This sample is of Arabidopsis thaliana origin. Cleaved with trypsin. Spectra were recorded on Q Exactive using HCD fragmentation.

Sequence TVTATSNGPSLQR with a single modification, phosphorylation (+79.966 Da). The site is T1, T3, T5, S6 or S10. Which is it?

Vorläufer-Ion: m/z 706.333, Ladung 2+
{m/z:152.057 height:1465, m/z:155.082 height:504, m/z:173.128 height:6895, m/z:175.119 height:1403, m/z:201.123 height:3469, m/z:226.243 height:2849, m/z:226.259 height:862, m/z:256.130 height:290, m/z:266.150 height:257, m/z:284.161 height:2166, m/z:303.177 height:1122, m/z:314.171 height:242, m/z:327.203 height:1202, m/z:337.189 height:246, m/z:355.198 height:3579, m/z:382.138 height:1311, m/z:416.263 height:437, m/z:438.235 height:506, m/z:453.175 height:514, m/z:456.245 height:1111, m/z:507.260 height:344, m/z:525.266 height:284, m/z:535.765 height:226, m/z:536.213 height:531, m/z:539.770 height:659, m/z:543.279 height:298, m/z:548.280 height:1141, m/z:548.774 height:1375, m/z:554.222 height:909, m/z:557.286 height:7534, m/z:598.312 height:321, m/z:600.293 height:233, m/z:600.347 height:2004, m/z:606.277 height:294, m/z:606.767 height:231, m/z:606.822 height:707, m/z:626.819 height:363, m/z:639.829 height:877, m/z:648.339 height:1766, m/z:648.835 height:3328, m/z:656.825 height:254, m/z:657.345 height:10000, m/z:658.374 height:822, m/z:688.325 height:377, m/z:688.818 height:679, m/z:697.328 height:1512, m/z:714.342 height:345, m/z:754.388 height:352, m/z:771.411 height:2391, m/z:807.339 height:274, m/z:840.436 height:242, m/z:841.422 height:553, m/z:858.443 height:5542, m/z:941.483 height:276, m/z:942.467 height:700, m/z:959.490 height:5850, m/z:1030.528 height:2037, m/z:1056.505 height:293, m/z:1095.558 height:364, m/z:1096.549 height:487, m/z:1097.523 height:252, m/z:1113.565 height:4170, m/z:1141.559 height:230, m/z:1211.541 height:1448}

The signal assigned to b2 at 201.123, y11^2+ at 606.277 and y11 at 1211.541 is compatible with T3 and not with T1. T3 accounts for b3 at 382.138, y9 at 959.490 and y10 at 1030.528, which T5 cannot do. What is seen for y8 at 858.443, y9 at 959.490 and y10 at 1030.528 fits T3 and does not fit S6. T3 bears the modification, and the peptide is TVT[Phospho]ATSNGPSLQR.

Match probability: 99%
Peak annotations: internal GP at 155.082, a2 at 173.128, y1 at 175.119, b2 at 201.123, b3-98 at 284.161, y2 at 303.177, b4-98 at 355.198, b3 at 382.138, y3 at 416.263, b4 at 453.175, b5-98 at 456.245, y10-17^2+ at 507.260, b5-18 at 536.213, b6-98 at 543.279, b5 at 554.222, y11-98^2+ at 557.286, y5 at 600.347, y11^2+ at 606.277, y12-98^2+ at 606.822, prec-98^2+ at 657.345, prec-18^2+ at 697.328, b8-98 at 714.342, y7-17 at 754.388, y7 at 771.411, y8-18 at 840.436, y8-17 at 841.422, y8 at 858.443, y9-18 at 941.483, y9-17 at 942.467, y9 at 959.490, y10 at 1030.528, y11-98 at 1113.565, y11 at 1211.541